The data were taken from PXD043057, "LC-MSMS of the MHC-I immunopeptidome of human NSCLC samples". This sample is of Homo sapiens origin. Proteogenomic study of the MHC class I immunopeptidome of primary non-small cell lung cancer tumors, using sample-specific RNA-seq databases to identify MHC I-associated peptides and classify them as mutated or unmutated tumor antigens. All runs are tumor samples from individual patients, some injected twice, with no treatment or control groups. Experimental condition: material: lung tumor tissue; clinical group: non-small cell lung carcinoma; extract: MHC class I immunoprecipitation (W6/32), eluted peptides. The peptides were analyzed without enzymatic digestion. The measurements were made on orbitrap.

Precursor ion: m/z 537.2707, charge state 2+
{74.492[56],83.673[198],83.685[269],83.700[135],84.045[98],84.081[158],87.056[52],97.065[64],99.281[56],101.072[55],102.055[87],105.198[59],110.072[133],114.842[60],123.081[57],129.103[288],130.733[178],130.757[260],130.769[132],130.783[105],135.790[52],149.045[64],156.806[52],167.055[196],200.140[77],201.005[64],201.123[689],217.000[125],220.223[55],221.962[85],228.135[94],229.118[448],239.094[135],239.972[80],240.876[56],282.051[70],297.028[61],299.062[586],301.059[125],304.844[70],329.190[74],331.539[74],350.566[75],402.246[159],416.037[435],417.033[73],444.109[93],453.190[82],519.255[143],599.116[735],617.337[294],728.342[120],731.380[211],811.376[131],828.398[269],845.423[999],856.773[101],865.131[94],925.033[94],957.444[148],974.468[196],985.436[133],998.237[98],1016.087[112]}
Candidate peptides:
1. VENNSQRQV, 99%
Precursor error: +0.7 ppm; Backbone bonds with an ion: 6 of 8; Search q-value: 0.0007; Species: Homo sapiens; Precursor neutral mass: 1072.527 Da
Assignments: 84.045 = E-H2O immonium, 87.056 = N immonium, 101.072 = Q immonium, 102.055 = E immonium, 201.123 = a2, 228.135 = y2-H2O, 229.118 = b2, 402.246 = y3, 617.337 = y5, 731.380 = y6, 811.376 = b7-NH3, 828.398 = b7, 845.423 = y7, 957.444 = y8-NH3, 974.468 = y8